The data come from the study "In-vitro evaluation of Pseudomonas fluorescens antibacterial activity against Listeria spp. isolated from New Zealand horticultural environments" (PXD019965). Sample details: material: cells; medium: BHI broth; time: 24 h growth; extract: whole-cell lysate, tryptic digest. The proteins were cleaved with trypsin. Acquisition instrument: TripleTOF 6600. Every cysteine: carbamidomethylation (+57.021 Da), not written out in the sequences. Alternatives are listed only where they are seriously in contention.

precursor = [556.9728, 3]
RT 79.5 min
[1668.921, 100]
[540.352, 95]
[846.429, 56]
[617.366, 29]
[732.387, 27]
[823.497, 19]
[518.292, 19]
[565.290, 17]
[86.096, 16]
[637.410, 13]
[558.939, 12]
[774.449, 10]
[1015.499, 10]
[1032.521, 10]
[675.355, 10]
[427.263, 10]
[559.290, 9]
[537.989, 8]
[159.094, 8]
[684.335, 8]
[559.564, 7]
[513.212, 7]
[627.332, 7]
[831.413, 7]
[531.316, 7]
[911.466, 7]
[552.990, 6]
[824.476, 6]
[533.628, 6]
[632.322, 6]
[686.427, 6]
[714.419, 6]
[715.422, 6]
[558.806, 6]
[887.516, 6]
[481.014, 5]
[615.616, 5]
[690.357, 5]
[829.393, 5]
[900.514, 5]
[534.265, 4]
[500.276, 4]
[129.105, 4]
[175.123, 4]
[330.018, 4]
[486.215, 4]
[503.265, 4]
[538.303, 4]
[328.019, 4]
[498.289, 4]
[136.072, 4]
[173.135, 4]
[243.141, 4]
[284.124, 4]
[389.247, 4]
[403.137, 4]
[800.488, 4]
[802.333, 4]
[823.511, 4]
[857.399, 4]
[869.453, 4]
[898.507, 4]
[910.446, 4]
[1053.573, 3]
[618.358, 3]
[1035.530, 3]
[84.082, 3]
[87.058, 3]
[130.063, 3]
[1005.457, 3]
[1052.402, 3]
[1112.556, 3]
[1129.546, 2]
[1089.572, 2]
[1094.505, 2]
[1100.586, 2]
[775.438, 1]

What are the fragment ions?
ion	m/z
y(3)	389.247
y(4)	518.292
y(5)	617.366
y(6)	732.387
y(7)	846.429
y(8)	1032.521
y(9)	1129.546
y(9)^2+	565.290
b(2)	243.141
b(4)	427.263
b(5)	540.352
b(6)	637.410
b(7)	823.497
y(4)-18	500.276
y(7)-17	829.393
y(8)-17	1015.499
y(9)-17	1112.556
b(9)-17	1035.530
b(11)-17^2+	632.322
internal PWND	513.212
immonium K-17	84.082
immonium L/I	86.096
immonium W	159.094

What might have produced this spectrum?
NKIALPWNDVETLR
ID confidence: near certain, 99%
Competing matches: nothing close

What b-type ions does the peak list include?
b2, b4, b5, b6 and b7.

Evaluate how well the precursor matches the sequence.
Error in ppm: -1.8 (calculated m/z 556.9738).